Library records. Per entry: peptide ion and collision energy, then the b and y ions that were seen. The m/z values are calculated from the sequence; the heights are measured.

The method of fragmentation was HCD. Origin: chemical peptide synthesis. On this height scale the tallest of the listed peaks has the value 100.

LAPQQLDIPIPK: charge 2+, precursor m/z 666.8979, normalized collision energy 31
(147.113 10) [y1],
(185.128 7) [b2],
(244.166 93) [y2],
(282.181 1) [b3],
(357.250 2) [y3],
(454.302 24) [y4],
(526.311 2) [y9^2],
(538.298 2) [b5],
(567.386 18) [y5],
(574.837 100) [y10^2],
(610.356 5) [y11^2],
(651.382 1) [b6],
(682.413 10) [y6],
(766.409 2) [b7],
(795.497 13) [y7],
(879.493 1) [b8],
(923.556 23) [y8],
(976.546 2) [b9],
(1051.615 4) [y9],
(1148.667 9) [y10]

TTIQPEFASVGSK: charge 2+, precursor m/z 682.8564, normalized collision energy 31
(147.113 8) [y1],
(203.103 20) [b2],
(234.145 2) [y2],
(291.166 5) [y3],
(316.187 4) [b3],
(390.235 4) [y4],
(444.245 8) [b4],
(461.237 11) [y9^2],
(477.267 10) [y5],
(525.267 4) [y10^2],
(548.304 7) [y6],
(670.341 3) [b6],
(695.372 8) [y7],
(824.415 4) [y8],
(921.468 100) [y9],
(1049.526 8) [y10],
(1162.610 5) [y11]

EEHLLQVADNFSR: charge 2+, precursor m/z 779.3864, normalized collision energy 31
(175.119 7) [y1],
(396.151 77) [b3],
(509.235 35) [b4],
(523.262 25) [y4],
(622.320 18) [b5],
(638.289 7) [y5],
(650.344 24) [y11^2],
(709.326 38) [y6],
(750.378 12) [b6],
(808.395 40) [y7],
(849.446 6) [b7],
(936.453 68) [y8],
(1049.537 100) [y9],
(1162.621 44) [y10]

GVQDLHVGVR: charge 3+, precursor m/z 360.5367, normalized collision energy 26
(157.097 20) [b2],
(175.119 17) [y1],
(215.642 1) [y4^2],
(274.187 3) [y2],
(284.172 49) [y5^2],
(331.209 64) [y3],
(340.714 26) [y6^2],
(398.227 21) [y7^2],
(430.277 66) [y4],
(453.246 100) [b9^2],
(462.257 19) [y8^2],
(513.267 1) [b5],
(567.336 35) [y5],
(650.326 1) [b6],
(680.420 18) [y6],
(749.394 2) [b7],
(795.447 6) [y7]

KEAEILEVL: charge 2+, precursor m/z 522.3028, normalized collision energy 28
(132.102 31) [y1],
(231.170 24) [y2],
(258.145 1) [b2],
(329.182 1) [b3],
(342.700 4) [b6^2],
(360.213 2) [y3],
(407.221 6) [b7^2],
(456.755 1) [b8^2],
(458.225 3) [b4],
(473.297 1) [y4],
(571.309 22) [b5],
(684.393 23) [b6],
(813.435 100) [b7],
(912.504 36) [b8]

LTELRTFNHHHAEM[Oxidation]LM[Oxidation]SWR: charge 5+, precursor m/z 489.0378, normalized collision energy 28
(175.119 10) [y1],
(215.139 14) [b2],
(224.619 2) [y3^2],
(298.136 5) [y4^2],
(354.679 6) [y5^2],
(361.198 14) [y2],
(428.196 3) [y6^2],
(443.866 1) [y10^3],
(448.230 100) [y3],
(462.906 2) [b11^3],
(528.236 1) [y8^2],
(529.599 25) [b13^3],
(578.611 65) [b14^3],
(595.266 42) [y4],
(596.766 5) [y9^2],
(616.305 3) [b15^3],
(625.325 3) [b10^2],
(693.855 3) [b11^2],
(700.000 6) [y16^3],
(708.350 9) [y5],
(793.895 6) [b13^2],
(855.385 2) [y6],
(867.412 12) [b14^2],
(975.526 2) [b8]

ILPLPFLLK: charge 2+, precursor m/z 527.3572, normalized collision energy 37
(147.113 6) [y1],
(227.175 13) [b2],
(260.197 10) [y2],
(309.205 5) [y5^2],
(373.281 9) [y3],
(414.273 6) [y7^2],
(617.402 100) [y5],
(681.433 7) [b6],
(730.486 9) [y6],
(827.539 32) [y7]

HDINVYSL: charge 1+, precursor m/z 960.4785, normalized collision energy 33
(219.134 2) [y2],
(253.093 100) [b2],
(366.177 46) [b3],
(382.197 4) [y3],
(480.220 88) [b4],
(579.289 99) [b5],
(742.352 37) [b6],
(829.384 11) [b7]

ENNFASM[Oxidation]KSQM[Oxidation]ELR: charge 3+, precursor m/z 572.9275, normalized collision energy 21
(175.119 1) [y1],
(244.093 6) [b2],
(282.644 1) [y4^2],
(288.203 2) [y2],
(346.673 1) [y5^2],
(358.136 4) [b3],
(390.189 1) [y6^2],
(417.246 2) [y3],
(454.237 6) [y7^2],
(505.204 4) [b4],
(513.221 2) [b9^2],
(527.755 8) [y8^2],
(564.281 7) [y4],
(571.271 70) [y9^2],
(576.241 1) [b5],
(577.251 1) [b10^2],
(606.789 100) [y10^2],
(680.323 22) [y11^2],
(692.340 3) [y5],
(715.290 1) [b12^2],
(737.345 19) [y12^2],
(779.372 1) [y6],
(794.366 2) [y13^2],
(810.309 1) [b7],
(907.467 1) [y7]

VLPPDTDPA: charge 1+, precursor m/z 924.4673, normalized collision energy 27
(213.160 2) [b2],
(310.213 1) [b3],
(615.262 2) [y6],
(623.340 1) [b6],
(712.315 100) [y7],
(738.367 3) [b7],
(825.399 1) [y8],
(835.420 1) [b8]

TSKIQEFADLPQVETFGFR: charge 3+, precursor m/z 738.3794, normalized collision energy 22
(175.119 2) [y1],
(189.087 1) [b2],
(314.166 1) [y5^2],
(317.182 1) [b3],
(322.187 1) [y2],
(344.187 1) [b6^2],
(378.687 1) [y6^2],
(379.209 5) [y3],
(417.721 1) [b7^2],
(428.222 1) [y7^2],
(430.266 2) [b4],
(453.240 1) [b8^2],
(492.251 1) [y8^2],
(510.753 19) [b9^2],
(526.277 5) [y4],
(540.777 100) [y9^2],
(558.325 3) [b5],
(567.295 11) [b10^2],
(597.319 6) [y10^2],
(615.822 3) [b11^2],
(627.325 9) [y5],
(654.833 1) [y11^2],
(679.851 5) [b12^2],
(687.367 3) [b6],
(690.351 1) [y12^2],
(729.385 6) [b13^2],
(756.367 15) [y6],
(763.886 1) [y13^2],
(793.907 2) [b14^2],
(828.407 1) [y14^2],
(834.436 2) [b7],
(844.430 1) [b15^2],
(855.436 10) [y7],
(892.436 1) [y15^2],
(905.473 2) [b8],
(983.495 4) [y8],
(1020.010 1) [b18^2],
(1020.500 13) [b9],
(1080.547 25) [y9],
(1133.584 20) [b10],
(1193.631 1) [y10],
(1308.658 1) [y11],
(1358.695 1) [b12],
(1379.695 1) [y12]

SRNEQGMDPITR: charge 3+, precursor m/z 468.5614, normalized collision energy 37
(175.119 32) [y1],
(243.655 20) [y4^2],
(276.167 12) [y2],
(358.183 6) [b3],
(389.251 17) [y3],
(459.229 7) [y8^2],
(486.303 100) [y4],
(487.226 15) [b4],
(601.330 16) [y5],
(615.283 9) [b11^2],
(615.284 9) [b5],
(672.306 29) [b6],
(789.392 8) [y7],
(803.346 2) [b7],
(918.373 5) [b8]

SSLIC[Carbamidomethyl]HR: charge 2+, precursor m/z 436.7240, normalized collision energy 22
(175.071 39) [b2],
(175.119 25) [y1],
(288.155 32) [b3],
(293.150 18) [y4^2],
(312.178 16) [y2],
(349.692 89) [y5^2],
(393.208 41) [y6^2],
(401.239 9) [b4],
(472.209 100) [y3],
(585.293 95) [y4],
(698.377 42) [y5]

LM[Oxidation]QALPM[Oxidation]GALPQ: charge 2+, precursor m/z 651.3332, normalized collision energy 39
(147.076 27) [y1],
(244.129 100) [y2],
(261.127 6) [b2],
(357.213 3) [y3],
(389.185 10) [b3],
(460.222 13) [b4],
(573.307 7) [b5],
(670.359 1) [b6],
(874.416 1) [b8],
(945.453 1) [b9]